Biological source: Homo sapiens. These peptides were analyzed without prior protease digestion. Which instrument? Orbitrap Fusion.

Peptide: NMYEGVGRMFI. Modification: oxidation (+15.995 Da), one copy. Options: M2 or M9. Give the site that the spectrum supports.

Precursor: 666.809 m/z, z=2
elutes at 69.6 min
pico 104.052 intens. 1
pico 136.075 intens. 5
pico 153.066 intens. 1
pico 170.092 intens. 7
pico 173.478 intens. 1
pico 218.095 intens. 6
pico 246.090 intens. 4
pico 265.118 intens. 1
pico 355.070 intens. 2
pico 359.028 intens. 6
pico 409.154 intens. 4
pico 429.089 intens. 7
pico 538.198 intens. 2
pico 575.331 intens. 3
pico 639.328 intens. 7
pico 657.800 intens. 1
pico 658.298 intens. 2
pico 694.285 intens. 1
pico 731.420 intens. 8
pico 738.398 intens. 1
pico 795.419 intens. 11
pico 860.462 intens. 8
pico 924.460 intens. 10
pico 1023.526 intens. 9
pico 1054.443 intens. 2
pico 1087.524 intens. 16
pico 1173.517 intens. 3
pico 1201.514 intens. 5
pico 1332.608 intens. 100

Fits M9, not M2: y7 at 795.419, y8 at 924.460 and y9 at 1087.524. Answer: M9 (NMYEGVGRM[+15.9949]FI).

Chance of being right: 0.99
Fragment annotation: immonium M = 104.052, immonium Y = 136.075, a2 = 218.095, b2 = 246.090, b3 = 409.154, b4 = 538.198, y5-CH4SO = 575.331, y5 = 639.328, p-H2O++ = 657.800, p-NH3++ = 658.298, b6 = 694.285, y7-CH4SO = 731.420, y6 = 738.398, y7 = 795.419, y8-CH4SO = 860.462, y8 = 924.460, y9-CH4SO = 1023.526, b9 = 1054.443, y9 = 1087.524, a10 = 1173.517, b10 = 1201.514, p = 1332.608